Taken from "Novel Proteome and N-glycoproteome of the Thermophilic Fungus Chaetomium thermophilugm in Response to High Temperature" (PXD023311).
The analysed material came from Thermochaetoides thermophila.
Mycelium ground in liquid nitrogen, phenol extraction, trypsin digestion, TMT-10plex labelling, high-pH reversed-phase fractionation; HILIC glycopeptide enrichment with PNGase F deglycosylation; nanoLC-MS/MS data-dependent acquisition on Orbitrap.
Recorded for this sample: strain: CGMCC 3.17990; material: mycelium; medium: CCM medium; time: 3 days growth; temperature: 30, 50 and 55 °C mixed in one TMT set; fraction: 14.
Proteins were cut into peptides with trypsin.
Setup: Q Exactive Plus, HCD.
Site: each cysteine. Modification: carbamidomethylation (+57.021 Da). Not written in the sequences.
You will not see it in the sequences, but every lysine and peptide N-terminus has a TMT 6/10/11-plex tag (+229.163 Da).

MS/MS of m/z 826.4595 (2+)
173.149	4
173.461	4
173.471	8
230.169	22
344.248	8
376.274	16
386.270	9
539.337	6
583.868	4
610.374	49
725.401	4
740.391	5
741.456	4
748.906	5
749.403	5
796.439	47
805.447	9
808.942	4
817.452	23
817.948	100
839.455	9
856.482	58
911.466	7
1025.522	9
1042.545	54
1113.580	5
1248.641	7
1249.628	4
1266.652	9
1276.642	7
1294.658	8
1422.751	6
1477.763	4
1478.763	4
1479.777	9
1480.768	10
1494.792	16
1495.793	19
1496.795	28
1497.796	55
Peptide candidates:
1. RQQVDADAYK (confident)
Modified residues: only the fixed ones
Elemental formula: C66[13C]8H120N18[15N]2O22
Calculated monoisotopic mass: 1650.9095 Da
Error: -3.1 ppm
Intensity explained: 68%
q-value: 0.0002
Protein: Band 7 domain-containing protein (CTHT_0019930, G0S372)
Taxon: Chaetomium thermophilum
Observed mass: 1650.904 Da
Residues the ladder does not order: Q2-V4
Peaks accounted for: 230.169 -> intact tag, 376.274 -> y1, 386.270 -> b1, 539.337 -> y2, 610.374 -> y3, 725.401 -> y4, 741.456 -> b4, 796.439 -> y5, 817.452 -> precursor-H2O 2+, 817.948 -> precursor-NH3 2+, 839.455 -> b5-NH3, 856.482 -> b5, 911.466 -> y6, 1025.522 -> b7-NH3, 1042.545 -> b7, 1113.580 -> b8, 1248.641 -> y9-H2O, 1249.628 -> y9-NH3, 1266.652 -> y9, 1276.642 -> b9